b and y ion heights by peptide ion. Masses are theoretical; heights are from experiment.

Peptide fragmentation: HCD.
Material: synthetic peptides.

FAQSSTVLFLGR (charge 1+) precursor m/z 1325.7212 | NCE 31
    175.119 : 100 [y1]
    232.140 : 29 [y2]
    345.224 : 27 [y3]
    347.171 : 30 [b3]
    434.203 : 25 [b4]
    492.293 : 47 [y4]
    605.377 : 37 [y5]
    704.445 : 33 [y6]
    721.352 : 31 [b7]
    834.436 : 44 [b8]
    892.525 : 23 [y8]
    979.557 : 22 [y9]
    981.504 : 34 [b9]

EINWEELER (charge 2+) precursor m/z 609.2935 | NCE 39
    175.119 : 61 [y1]
    243.134 : 25 [b2]
    304.162 : 18 [y2]
    357.177 : 6 [b3]
    417.246 : 42 [y3]
    546.288 : 72 [y4]
    672.299 : 1 [b5]
    675.331 : 100 [y5]
    861.410 : 64 [y6]
    975.453 : 84 [y7]
    1088.537 : 1 [y8]

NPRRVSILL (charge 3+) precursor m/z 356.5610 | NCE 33
    132.102 : 42 [y1]
    212.103 : 1 [b2]
    245.186 : 3 [y2]
    262.656 : 10 [b4^2]
    312.190 : 3 [b5^2]
    355.706 : 100 [b6^2]
    368.204 : 1 [b3]
    412.248 : 36 [b7^2]
    468.791 : 9 [b8^2]
    710.406 : 5 [b6]
    823.490 : 7 [b7]

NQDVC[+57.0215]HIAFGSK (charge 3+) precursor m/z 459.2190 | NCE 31
    147.113 : 22 [y1]
    219.621 : 3 [y4^2]
    234.145 : 17 [y2]
    243.109 : 11 [b2]
    291.166 : 38 [y3]
    380.211 : 34 [y7^2]
    438.235 : 49 [y4]
    460.226 : 100 [y8^2]
    509.272 : 69 [y5]
    509.761 : 73 [y9^2]
    567.274 : 49 [y10^2]
    622.356 : 40 [y6]
    759.415 : 27 [y7]
    919.445 : 25 [y8]

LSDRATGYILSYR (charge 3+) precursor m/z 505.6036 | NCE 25
    175.119 : 7 [y1]
    201.123 : 5 [b2]
    269.653 : 13 [y4^2]
    326.195 : 6 [y5^2]
    338.182 : 7 [y2]
    351.182 : 1 [b7^2]
    407.727 : 1 [y6^2]
    425.214 : 55 [y3]
    432.714 : 12 [b8^2]
    489.256 : 5 [b9^2]
    538.298 : 100 [y4]
    543.289 : 1 [b5]
    600.330 : 1 [y10^2]
    644.336 : 4 [b6]
    651.382 : 28 [y5]
    657.844 : 12 [y11^2]
    701.358 : 49 [b7]
    701.360 : 49 [y12^2]
    814.446 : 3 [y6]
    864.421 : 65 [b8]
    871.467 : 2 [y7]
    977.505 : 26 [b9]

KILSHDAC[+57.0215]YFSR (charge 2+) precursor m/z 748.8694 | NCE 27
    175.119 : 8 [y1]
    242.186 : 7 [b2]
    262.151 : 4 [y2]
    355.270 : 16 [b3]
    409.219 : 3 [y3]
    442.302 : 10 [b4]
    528.222 : 23 [y8^2]
    571.738 : 23 [y9^2]
    579.361 : 14 [b5]
    628.280 : 100 [y10^2]
    684.822 : 42 [y11^2]
    694.388 : 19 [b6]
    732.313 : 13 [y5]
    765.425 : 4 [b7]
    803.350 : 38 [y6]
    918.377 : 41 [y7]
    925.456 : 3 [b8]
    1055.436 : 43 [y8]
    1088.519 : 4 [b9]
    1142.468 : 65 [y9]
    1235.588 : 4 [b10]
    1255.552 : 50 [y10]
    1322.620 : 3 [b11]
    1368.636 : 8 [y11]